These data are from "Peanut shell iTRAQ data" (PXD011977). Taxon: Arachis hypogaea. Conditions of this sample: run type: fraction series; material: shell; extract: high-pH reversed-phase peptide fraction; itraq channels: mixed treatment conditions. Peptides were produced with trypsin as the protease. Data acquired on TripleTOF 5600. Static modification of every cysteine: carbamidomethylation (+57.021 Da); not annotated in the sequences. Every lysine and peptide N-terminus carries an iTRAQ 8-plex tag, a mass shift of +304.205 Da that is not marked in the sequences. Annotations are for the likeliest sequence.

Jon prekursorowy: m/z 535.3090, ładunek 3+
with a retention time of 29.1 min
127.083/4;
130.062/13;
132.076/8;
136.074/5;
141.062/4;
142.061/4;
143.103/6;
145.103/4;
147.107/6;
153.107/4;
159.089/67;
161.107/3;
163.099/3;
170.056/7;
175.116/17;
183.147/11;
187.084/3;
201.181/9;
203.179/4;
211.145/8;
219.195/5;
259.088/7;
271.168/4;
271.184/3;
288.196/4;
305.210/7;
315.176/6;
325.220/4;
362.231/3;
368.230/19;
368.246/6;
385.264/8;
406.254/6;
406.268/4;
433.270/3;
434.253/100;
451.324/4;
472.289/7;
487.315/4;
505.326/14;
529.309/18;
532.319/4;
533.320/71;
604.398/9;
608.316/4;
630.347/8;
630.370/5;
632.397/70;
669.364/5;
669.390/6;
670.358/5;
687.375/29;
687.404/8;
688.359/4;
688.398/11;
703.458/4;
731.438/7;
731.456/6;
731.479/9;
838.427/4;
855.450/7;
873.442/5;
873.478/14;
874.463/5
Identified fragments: 175.116 [y1], 288.196 [y2], 472.289 [y4], 529.309 [y5], 630.347 [y6], 687.375 [y7], 873.442 [y8], 434.253 [b1], 533.320 [b2], 632.397 [b3], 731.456 [b4], 368.230 [y3-NH3], 669.364 [y7-H2O], 670.358 [y7-NH3], 855.450 [y8-H2O], 406.254 [a1], 505.326 [a2], 604.398 [a3], 703.458 [a4], 183.147 [int(PL-CO)], 211.145 [int(PL)], 159.089 [imm(W)], 305.210 [cleaved tag]
Putative peptide: EVVVWGTGSPLR (confidence 99%)
Formula: C66[13C]7H118N19[15N]O20 | Theoretical neutral mass: 1602.9036 Da | Precursor error: +0.9 ppm | Explained intensity: 69% | Backbone bonds with an ion: 10 of 11 | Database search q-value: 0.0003 | Neutral mass: 1602.905 Da | Residues the ladder does not order: S9-P10